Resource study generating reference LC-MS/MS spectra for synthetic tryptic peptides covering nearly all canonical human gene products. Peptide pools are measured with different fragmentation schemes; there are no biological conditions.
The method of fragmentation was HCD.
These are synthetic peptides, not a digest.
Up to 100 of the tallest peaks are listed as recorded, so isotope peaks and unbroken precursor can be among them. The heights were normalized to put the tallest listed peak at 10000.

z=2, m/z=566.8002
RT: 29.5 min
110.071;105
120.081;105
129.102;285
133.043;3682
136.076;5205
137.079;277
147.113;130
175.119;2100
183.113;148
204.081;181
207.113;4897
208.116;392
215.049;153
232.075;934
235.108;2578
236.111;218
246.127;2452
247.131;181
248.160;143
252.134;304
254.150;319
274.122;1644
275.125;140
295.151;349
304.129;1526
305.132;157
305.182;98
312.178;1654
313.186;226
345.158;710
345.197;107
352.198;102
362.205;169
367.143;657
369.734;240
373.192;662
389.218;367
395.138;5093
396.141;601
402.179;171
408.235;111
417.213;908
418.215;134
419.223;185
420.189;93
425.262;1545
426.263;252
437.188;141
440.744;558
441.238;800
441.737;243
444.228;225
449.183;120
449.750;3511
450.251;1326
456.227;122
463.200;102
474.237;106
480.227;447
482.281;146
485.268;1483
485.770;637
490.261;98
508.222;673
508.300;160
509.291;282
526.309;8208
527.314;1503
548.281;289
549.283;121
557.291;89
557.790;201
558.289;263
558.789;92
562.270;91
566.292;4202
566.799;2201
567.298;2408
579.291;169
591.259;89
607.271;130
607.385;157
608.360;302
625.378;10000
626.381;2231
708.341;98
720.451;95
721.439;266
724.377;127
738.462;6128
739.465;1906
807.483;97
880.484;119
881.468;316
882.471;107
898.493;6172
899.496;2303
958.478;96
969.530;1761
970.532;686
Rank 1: YAC[+57.0215]LVTLHR
Reliability: 0.99
Alternative assignments: none
Elemental formula: C50H81N15O13S; Precursor mass error: -0.0 ppm; Explained intensity: 88%; Stretches of unproven order: none
What each peak is: H immonium (110.071), C(cam) immonium (133.043), Y immonium (136.076), Y immonium iso1 (137.079), y1 (175.119), internal AC[+57.0215]-CO (204.081), a2 (207.113), a2 iso1 (208.116), internal AC[+57.0215] (232.075), b2 (235.108), b2 iso1 (236.111), internal C[+57.0215]L-CO (246.127), internal C[+57.0215]L-CO iso1 (247.131), internal C[+57.0215]L (274.122), internal C[+57.0215]L iso1 (275.125), y2-NH3 (295.151), y2 (312.178), internal AC[+57.0215]L (345.158), internal TLH (352.198), a3 (367.143), y6 2+ (369.734), internal C[+57.0215]LV (373.192), b3 (395.138), b3 iso1 (396.141), y3-NH3 (408.235), y3 (425.262), y3 iso1 (426.263), y7-H2O 2+ (440.744), y7-NH3 2+ (441.238), y7-NH3 2+ iso1 (441.737), internal AC[+57.0215]LV (444.228), y7 2+ (449.750), y7 2+ iso1 (450.251), internal C[+57.0215]LVT (474.237), a4 (480.227), y8 2+ (485.268), y8 2+ iso1 (485.770), b4 (508.222), y4-H2O (508.300), y4 (526.309), y4 iso1 (527.314), precursor-H2O 2+ (557.790), precursor-NH3 2+ (558.289), precursor-NH3 2+ iso1 (558.789), precursor 2+ (566.799), precursor 2+ iso1 (567.298), y5 (625.378), y5 iso1 (626.381), b6 (708.341), y6-H2O (720.451), y6-NH3 (721.439), y6 (738.462), y6 iso1 (739.465), y7-H2O (880.484), y7-NH3 (881.468), y7-NH3 iso1 (882.471), y7 (898.493), y7 iso1 (899.496), b8 (958.478), y8 (969.530), y8 iso1 (970.532)